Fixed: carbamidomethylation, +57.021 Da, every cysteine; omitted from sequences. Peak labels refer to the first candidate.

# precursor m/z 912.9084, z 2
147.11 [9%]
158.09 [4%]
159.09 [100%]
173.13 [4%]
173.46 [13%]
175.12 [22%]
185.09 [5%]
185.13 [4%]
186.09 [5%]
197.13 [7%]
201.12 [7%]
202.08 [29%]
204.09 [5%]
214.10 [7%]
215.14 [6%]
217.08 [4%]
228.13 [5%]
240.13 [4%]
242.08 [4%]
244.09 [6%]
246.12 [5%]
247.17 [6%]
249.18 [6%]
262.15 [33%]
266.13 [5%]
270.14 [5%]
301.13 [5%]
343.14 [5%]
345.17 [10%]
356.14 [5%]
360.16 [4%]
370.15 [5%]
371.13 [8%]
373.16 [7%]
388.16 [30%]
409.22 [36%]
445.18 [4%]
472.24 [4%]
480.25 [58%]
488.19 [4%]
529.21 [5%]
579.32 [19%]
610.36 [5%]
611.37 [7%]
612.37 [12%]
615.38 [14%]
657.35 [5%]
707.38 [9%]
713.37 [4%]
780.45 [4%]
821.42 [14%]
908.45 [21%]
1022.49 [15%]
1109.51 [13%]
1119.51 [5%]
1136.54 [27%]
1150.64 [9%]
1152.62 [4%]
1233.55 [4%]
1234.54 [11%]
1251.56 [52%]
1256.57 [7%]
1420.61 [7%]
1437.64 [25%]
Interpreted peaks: 158.09 -> y1-NH3 | 159.09 -> Imm-W | 175.12 -> y1 | 202.08 -> b2 | 228.13 -> internal-QV | 262.15 -> y2 | 301.13 -> internal-NW | 345.17 -> internal-WW-CO | 360.16 -> a3 | 370.15 -> b3-H2O | 371.13 -> b3-NH3 | 373.16 -> internal-WW | 388.16 -> b3 | 409.22 -> y3 | 480.25 -> y4 | 488.19 -> internal-WWD | 579.32 -> y5 | 707.38 -> y6 | 821.42 -> y7 | 908.45 -> y8 | 1022.49 -> y9 | 1119.51 -> y10-NH3 | 1136.54 -> y10 | 1233.55 -> y11-H2O | 1234.54 -> y11-NH3 | 1251.56 -> y11 | 1420.61 -> y12-NH3 | 1437.64 -> y12
First choice: SNWWDNNSNQVAFSR [99%]
PTMs: none
Chemical formula: C79H109N25O26
Monoisotopic mass: 1823.7976 Da
Intensity explained: 72%
Bond coverage: 13 of 14
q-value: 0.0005
Measured neutral mass: 1823.802 Da
Order taken from the database: S1-N2

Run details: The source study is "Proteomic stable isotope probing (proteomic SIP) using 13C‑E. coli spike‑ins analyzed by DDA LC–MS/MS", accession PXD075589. Experimental condition: organism: mouse gut microbiome with Escherichia coli spike-in; material: feces peptides spiked with E. coli peptides; treatment: 13C-labeled E. coli peptide spike-in; dose: 50 atom% 13C. Peptides were generated by digestion with trypsin. Data were collected with HCD fragmentation on Orbitrap Fusion.